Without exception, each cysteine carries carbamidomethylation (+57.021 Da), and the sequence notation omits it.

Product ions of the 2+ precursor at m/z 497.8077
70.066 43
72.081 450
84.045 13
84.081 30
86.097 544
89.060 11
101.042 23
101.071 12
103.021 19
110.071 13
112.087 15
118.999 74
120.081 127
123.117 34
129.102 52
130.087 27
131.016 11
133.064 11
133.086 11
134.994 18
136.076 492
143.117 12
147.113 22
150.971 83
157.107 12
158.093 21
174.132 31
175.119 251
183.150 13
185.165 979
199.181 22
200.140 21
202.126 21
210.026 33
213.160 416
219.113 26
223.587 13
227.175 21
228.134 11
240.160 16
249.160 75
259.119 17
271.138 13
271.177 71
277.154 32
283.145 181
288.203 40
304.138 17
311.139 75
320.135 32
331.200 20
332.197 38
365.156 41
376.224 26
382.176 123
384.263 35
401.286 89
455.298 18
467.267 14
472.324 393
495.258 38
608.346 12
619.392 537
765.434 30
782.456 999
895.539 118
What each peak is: 175.119: y1 +R, 288.203: y2 +I, 401.286: y3 +L, 472.324: y4 +A, 619.392: y5 +F, 782.456: y6 +Y, 895.539: y7 +L, 213.160: b2 +VL, 376.224: b3 +Y, 157.107: y1-H2O, 158.093: y1-NH3, 271.177: y2-NH3, 384.263: y3-NH3, 455.298: y4-NH3, 765.434: y6-NH3, 185.165: a2, 199.181: int. LI-CO, 219.113: int. FA, 227.175: int. LI, 249.160: int. LY-CO, 277.154: int. LY, 283.145: int. YF-CO, 311.139: int. YF, 332.197: int. FAL, 382.176: int. YFA, 495.258: int. LYFA, 72.081: imm(V), 86.097: imm(L/I), 112.087: imm(R-NH3), 120.081: imm(F), 136.076: imm(Y)
Possible sequences:
1) VLYFALIR [99%]
Modifications: none
Precursor mass error: -0.3 ppm
Intensity explained: 88%
Bonds covered: 7 of 7
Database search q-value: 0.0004
Observed mass: 993.601 Da
Residues whose order the peaks leave open: none

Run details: Organisms in this study: Chlamydomonas reinhardtii and Saccharomyces cerevisiae. Experimental condition: material: cell lysate; medium: full medium with 2% glucose; extract: GFP-Trap co-immunoprecipitation, on-bead tryptic digest. The digest was prepared with trypsin. Tandem mass spectra were obtained on Q Exactive HF. Peaks come from MaxQuant's processed lists, in which most multiply charged fragments are given as 1+.